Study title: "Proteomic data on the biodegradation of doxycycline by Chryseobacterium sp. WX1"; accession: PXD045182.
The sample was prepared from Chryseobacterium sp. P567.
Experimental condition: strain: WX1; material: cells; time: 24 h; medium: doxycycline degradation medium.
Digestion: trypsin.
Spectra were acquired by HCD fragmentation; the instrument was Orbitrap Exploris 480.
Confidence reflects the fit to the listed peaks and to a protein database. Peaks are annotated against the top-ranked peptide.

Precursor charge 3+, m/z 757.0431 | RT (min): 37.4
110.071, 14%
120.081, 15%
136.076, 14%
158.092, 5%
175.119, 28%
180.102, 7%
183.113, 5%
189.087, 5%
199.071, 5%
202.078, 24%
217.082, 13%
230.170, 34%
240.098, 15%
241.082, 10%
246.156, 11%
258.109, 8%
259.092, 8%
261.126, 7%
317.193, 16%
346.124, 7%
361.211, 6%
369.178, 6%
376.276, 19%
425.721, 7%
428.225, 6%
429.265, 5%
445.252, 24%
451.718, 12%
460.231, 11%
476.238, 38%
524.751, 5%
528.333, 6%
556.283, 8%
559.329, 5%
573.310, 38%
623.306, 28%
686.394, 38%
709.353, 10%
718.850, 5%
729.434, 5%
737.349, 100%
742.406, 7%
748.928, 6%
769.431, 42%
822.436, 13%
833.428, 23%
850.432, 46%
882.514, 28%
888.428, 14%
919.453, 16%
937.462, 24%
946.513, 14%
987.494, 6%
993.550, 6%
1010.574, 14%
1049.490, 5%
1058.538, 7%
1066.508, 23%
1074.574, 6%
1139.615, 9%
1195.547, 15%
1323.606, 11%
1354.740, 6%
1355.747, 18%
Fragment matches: [(120.081, "F immonium"), (158.092, "y1-NH3+"), (175.119, "y1+"), (189.087, "internal SE-CO"), (199.071, "internal SE-H2O"), (217.082, "internal SE"), (230.170, "whole tag"), (240.098, "internal EQ-H2O"), (241.082, "internal EE-H2O"), (246.156, "y2+"), (258.109, "internal EQ"), (259.092, "internal EE"), (261.126, "internal LM[Oxidation]"), (317.193, "y3+"), (346.124, "internal SEE"), (361.211, "b1+"), (428.225, "y4-NH3+"), (445.252, "y4+"), (476.238, "b2+"), (556.283, "y5-NH3+"), (573.310, "y5+"), (623.306, "b3+"), (686.394, "y6+"), (709.353, "a4+"), (737.349, "b4+"), (769.431, "y7-CH4SO+"), (822.436, "a5+"), (833.428, "y7+"), (850.432, "b5+"), (882.514, "y8-CH4SO+"), (919.453, "b6-H2O+"), (937.462, "b6+"), (946.513, "y8+"), (1010.574, "y9-CH4SO+"), (1049.490, "b7-NH3+"), (1066.508, "b7+"), (1074.574, "y9+"), (1139.615, "y10-CH4SO+"), (1195.547, "b8+"), (1323.606, "b9+")]
Call: [TMT6plex]-MDFNLSEEQLM[Oxidation]IQQAAR
Confidence: 99%
Competing matches: none close
Mods: a TMT 6/10/11-plex tag on the N-terminus and oxidation on M11; Molecular formula: C93[13C]4H158N25[15N]O32S2; Precursor mass error: -0.3 ppm; Share of listed intensity explained: 78%; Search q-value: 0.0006; Precursor neutral mass: 2268.107 Da; Order not shown by the fragments: none